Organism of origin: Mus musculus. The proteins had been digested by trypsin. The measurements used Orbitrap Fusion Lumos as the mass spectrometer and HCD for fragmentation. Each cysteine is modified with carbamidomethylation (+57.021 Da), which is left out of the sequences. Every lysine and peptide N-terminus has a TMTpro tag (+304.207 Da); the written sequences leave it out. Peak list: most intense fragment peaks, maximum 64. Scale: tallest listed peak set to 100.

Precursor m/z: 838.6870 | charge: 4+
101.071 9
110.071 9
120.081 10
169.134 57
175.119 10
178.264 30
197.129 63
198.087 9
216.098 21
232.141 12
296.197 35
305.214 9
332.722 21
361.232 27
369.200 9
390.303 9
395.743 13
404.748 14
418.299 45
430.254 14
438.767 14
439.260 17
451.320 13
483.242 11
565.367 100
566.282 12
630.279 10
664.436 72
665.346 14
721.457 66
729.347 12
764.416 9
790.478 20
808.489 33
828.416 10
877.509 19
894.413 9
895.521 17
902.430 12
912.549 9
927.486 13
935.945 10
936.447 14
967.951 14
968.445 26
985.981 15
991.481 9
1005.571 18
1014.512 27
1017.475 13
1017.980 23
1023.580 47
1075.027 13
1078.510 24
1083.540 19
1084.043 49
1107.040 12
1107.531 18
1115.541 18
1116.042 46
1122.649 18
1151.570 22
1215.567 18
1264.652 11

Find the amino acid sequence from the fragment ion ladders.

The 4+ precursor ion, m/z 838.6870, has neutral mass 3350.719 Da.

Start at 19.018 (water plus a proton) and follow the y series from the C-terminus:
y1 175.119: +156.101 = R
y2 232.141: +57.022 = G
y3 369.200: +137.059 = H
y4 483.242: +114.042 = N
y5 630.279: +147.037 = M(+15.99)
y6 729.347: +99.068 = V
y7 828.416: +99.069 = V
y8 991.481: +163.065 = Y
y9 1078.510: +87.029 = S
y10 1215.567: +137.057 = H
Mass difference, last y ion to MH+: 2136.16 = residues not identified by this step

b-ion series, N-terminus onward, starting at 1.007 (a proton):
b1 418.299: +417.292 = L/I with the terminal +304.21
b2 565.367: +147.068 = F
b3 664.436: +99.069 = V
b4 721.457: +57.021 = G
b5 808.489: +87.032 = S
b6 895.521: +87.032 = S
b7 1023.580: +128.059 = Q
b8 1122.649: +99.069 = V

Joining the ladders at b 1122.649 and y 1215.567: 1014.52 = residues not identified by this step

Together the steps give LFVGSSQV<gap 1014.52>HSYVVM[+15.9949]NHGR, with each open stretch written as its mass. L stands for leucine or isoleucine, which have the same mass.

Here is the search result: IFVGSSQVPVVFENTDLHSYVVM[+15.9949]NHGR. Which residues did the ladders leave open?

- PVVFENTDL: calculated 1014.502, observed 1014.52
The peptide's calculated mass is 3350.704 Da.

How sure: 99%
Ion assignments:
mz,ion
175.119,y1
232.141,y2
369.200,y3
483.242,y4
630.279,y5
729.347,y6
828.416,y7
991.481,y8
1078.510,y9
1215.567,y10
894.413,y15^2
967.951,y16^2
1017.475,y17^2
1115.541,y19^2
418.299,b1
565.367,b2
664.436,b3
721.457,b4
808.489,b5
895.521,b6
1023.580,b7
1122.649,b8
566.282,y5-64
665.346,y6-64
764.416,y7-64
927.486,y8-64
1014.512,y9-64
1151.570,y10-64
1264.652,y11-64
935.945,y16-64^2
1083.540,y19-64^2
790.478,b5-18
877.509,b6-18
1005.571,b7-18
390.303,a1
169.134,internal VP-28
197.129,internal VP
198.087,internal SQ-18
216.098,internal SQ
296.197,internal VPV
101.071,Imm-Q
110.071,Imm-H
120.081,Imm-F
305.214,whole tag
936.447,y16-64^2 iso1
968.445,y16^2 iso1
1017.980,y17^2 iso1
1116.042,y19^2 iso1